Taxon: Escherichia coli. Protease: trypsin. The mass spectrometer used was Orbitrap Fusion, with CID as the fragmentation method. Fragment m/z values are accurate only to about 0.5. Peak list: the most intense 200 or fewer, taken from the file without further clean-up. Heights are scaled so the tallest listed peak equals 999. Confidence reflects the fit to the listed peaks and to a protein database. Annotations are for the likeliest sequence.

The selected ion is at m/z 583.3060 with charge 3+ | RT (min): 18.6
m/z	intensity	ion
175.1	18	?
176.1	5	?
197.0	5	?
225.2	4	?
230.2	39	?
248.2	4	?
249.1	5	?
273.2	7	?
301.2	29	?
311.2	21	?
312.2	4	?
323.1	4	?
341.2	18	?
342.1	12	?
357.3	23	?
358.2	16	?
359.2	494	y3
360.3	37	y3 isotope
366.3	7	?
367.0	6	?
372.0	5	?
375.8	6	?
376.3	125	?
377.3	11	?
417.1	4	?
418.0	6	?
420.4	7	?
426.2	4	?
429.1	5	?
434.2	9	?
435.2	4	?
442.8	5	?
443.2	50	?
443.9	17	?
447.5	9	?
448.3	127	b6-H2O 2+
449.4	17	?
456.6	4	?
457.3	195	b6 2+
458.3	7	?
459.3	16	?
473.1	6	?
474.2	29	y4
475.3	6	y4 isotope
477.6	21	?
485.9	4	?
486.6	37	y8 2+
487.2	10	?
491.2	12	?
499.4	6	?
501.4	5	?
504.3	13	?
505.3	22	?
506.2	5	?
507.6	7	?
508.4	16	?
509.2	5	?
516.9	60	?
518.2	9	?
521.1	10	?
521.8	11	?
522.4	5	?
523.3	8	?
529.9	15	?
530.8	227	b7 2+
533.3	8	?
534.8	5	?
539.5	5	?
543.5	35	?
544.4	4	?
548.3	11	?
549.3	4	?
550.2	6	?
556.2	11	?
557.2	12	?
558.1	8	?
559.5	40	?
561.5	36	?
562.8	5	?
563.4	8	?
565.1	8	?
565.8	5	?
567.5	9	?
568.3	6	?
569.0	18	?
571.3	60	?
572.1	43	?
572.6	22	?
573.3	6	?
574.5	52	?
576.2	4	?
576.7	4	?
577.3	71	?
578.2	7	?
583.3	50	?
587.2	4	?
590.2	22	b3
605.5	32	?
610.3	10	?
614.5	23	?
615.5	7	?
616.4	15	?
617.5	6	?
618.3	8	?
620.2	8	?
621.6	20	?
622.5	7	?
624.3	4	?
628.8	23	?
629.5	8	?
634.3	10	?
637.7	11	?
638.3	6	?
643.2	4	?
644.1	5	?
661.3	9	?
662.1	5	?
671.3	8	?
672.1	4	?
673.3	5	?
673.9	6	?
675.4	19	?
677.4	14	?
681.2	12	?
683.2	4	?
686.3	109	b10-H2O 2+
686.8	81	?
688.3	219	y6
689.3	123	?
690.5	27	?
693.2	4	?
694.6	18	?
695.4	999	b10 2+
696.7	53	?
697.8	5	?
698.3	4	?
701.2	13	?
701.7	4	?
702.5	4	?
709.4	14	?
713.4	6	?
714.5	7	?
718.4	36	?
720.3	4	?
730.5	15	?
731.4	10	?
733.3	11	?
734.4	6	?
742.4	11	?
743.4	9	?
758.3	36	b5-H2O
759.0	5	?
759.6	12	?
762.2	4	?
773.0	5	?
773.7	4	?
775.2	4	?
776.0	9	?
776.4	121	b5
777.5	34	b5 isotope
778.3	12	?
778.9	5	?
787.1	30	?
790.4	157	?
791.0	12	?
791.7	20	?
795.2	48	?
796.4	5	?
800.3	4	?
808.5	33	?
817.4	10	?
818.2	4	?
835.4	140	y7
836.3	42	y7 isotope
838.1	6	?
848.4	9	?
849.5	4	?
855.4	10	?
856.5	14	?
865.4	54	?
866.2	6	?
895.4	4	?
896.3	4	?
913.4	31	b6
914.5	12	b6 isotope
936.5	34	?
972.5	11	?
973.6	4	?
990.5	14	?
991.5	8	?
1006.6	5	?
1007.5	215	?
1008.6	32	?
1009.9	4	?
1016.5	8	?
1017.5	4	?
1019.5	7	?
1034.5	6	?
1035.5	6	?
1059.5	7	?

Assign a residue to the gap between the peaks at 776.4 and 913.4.
The interval measures 137.0 and matches histidine (H), residue mass 137.1.

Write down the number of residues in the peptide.
Residues: 13.

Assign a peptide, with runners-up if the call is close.
[+229.1629]-QTMVSHFTIDPSR
Conf.: 0.99

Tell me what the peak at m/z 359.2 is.
mz=359.2; ion=y3; description=the last 3 residues (PSR), charge 1+

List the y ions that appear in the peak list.
y3, y4, y6, y7 and y8.